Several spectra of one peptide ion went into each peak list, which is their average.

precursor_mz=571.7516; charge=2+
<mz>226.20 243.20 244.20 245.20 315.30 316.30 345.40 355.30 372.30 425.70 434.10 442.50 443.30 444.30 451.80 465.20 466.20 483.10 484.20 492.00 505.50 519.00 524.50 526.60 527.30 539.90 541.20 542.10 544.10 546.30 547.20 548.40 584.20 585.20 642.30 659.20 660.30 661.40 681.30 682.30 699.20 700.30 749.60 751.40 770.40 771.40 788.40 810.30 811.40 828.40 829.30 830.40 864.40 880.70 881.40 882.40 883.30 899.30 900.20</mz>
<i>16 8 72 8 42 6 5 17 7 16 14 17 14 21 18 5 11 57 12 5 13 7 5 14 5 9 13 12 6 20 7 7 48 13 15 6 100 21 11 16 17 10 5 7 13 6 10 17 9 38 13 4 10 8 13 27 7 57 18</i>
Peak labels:
y2+: 244.20
y3+: 315.30
y4+: 444.30
y6+: 660.30
y7+: 788.40
y8++: 451.80
b3+: 355.30
b4+: 483.10
b5+: 584.20
b6+: 699.20
b7+: 828.40
b8+: 899.30
y2-H2O+: 226.20
y5-H2O+: 541.20
y6-H2O+: 642.30
y7-H2O+: 770.40
b4-H2O+: 465.20
b4-NH3+: 466.20
b6-H2O+: 681.30
b6-NH3+: 682.30
b7-H2O+: 810.30
b8-H2O+: 881.40
b8-NH3+: 882.40
b4+ M+1: 484.20
b5+ M+1: 585.20
y6+ M+1: 661.40
b7-H2O+ M+1: 811.40
b7+ M+1: 829.30
b8-NH3+ M+1: 883.30
b8+ M+1: 900.20
Proposed sequence: Q[-17.0265]ENQTDEAPK
Probability correct: 99%
Chemical formula: C46H71N13O21 | Explained intensity: 74% | Bond coverage: 7 of 9

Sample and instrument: Source organism: Escherichia coli. Note that fragmentation was by CID. Fragment m/z values are accurate only to about 0.5.